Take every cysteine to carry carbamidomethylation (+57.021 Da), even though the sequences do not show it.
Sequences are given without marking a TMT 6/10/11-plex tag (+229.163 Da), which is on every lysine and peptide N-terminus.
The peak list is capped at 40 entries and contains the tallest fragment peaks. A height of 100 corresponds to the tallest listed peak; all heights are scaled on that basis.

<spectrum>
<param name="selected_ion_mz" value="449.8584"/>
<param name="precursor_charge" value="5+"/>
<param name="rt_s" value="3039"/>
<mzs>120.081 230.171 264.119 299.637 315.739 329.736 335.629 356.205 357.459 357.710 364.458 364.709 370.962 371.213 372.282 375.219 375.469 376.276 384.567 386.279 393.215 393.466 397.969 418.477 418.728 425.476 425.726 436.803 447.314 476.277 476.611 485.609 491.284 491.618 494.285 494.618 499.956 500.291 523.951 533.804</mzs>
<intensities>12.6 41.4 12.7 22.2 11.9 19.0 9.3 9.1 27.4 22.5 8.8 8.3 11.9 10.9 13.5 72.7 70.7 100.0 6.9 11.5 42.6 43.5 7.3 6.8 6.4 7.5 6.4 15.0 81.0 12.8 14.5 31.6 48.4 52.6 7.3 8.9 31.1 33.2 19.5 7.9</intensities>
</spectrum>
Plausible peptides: unassigned
Observed mass: 2244.256 Da

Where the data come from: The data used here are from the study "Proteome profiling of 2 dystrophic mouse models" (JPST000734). organism=Mus musculus. Sample conditions: strain: C57BL/6 background; material: tibialis anterior muscle; health: mixed: healthy and Duchenne muscular dystrophy models; time: 80 weeks of age; multiplexed genotypes: wild type, mdx, mdx52 (3 mice each); fraction: IEF fraction 66. Proteins were cut into peptides with trypsin. Acquired on Q Exactive with HCD.